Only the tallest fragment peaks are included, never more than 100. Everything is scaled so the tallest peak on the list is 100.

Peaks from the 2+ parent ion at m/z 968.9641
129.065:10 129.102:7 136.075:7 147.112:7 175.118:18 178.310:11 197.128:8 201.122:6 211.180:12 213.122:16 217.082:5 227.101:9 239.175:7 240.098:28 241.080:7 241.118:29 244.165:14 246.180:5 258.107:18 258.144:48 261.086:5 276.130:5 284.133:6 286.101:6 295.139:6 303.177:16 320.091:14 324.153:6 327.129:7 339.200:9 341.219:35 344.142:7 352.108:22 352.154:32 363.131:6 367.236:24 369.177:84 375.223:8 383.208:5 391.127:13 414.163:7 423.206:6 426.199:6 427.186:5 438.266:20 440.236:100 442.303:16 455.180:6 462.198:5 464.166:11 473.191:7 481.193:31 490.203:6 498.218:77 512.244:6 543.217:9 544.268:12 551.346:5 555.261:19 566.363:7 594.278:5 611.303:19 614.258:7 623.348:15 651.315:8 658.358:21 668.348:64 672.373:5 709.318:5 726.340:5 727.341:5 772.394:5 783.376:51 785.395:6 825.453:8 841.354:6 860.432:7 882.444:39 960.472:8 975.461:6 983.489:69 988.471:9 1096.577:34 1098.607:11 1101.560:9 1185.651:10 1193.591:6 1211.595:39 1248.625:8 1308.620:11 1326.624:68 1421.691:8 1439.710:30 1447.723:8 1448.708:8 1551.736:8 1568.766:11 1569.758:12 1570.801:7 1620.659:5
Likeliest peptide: N[Deamidated]GM[Oxidation]AVAQFLESNPWVEK (0.85) or other (0.15)
Mods: deamidation on N1 and oxidation on M3; Molecular formula: C86H129N21O28S; Mass error: +5.2 ppm; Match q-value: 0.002; Order not shown by the fragments: N1-M3, A6-Q7, E10-S11, P13-W14, V15-E16
Marked peaks: {"y1-H2O": 129.10, "y1": 147.11, "y2-H2O": 258.14, "b3": 320.09, "b4-CH4SO": 327.13, "a4": 363.13, "y3": 375.22, "b4": 391.13, "b5-CH4SO": 426.20, "a5": 462.20, "b5": 490.20, "b6-H2O": 543.22, "y4-NH3": 544.27, "y5": 658.36, "y6": 772.39, "y8": 988.47, "y9": 1101.56, "y10": 1248.63, "y12": 1447.72}

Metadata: The proteins underwent trypsin digestion. Instrument: Orbitrap Fusion Lumos; fragmentation: HCD.